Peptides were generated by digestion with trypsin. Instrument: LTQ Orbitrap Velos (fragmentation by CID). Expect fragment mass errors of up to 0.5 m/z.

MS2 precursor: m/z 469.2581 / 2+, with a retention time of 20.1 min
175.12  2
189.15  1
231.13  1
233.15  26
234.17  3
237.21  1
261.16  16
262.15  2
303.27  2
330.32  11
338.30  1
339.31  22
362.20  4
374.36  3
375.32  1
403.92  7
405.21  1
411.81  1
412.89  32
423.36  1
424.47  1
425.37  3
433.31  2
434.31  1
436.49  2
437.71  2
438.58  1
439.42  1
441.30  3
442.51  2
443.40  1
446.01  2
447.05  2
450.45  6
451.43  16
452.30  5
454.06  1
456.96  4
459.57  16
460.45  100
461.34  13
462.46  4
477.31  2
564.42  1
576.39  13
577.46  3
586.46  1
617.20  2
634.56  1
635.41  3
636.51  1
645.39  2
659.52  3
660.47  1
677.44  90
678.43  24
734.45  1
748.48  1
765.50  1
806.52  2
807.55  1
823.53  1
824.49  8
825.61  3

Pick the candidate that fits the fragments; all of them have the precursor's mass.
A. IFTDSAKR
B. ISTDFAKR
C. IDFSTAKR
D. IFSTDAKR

Candidate A, IFTDSAKR. Matched b and y ion counts: 15 for A, 9 for B, 7 for C and 10 for D.

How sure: almost certain, 99%
What each peak is: 175.12 [y1]; 374.36 [y3]; 461.34 [y4]; 576.39 [y5]; 677.44 [y6]; 339.31 [y6(2+)]; 824.49 [y7]; 412.89 [y7(2+)]; 261.16 [b2]; 362.20 [b3]; 635.41 [b6]; 659.52 [y6-18]; 330.32 [y6-18(2+)]; 806.52 [y7-18]; 233.15 [a2]; 460.45 [precursor-18(2+)]; 462.46 [y4 iso1]; 577.46 [y5 iso1]; 636.51 [b6 iso1]; 660.47 [y6-18 iso1]; 678.43 [y6 iso1]; 807.55 [y7-18 iso1]; 825.61 [y7 iso1]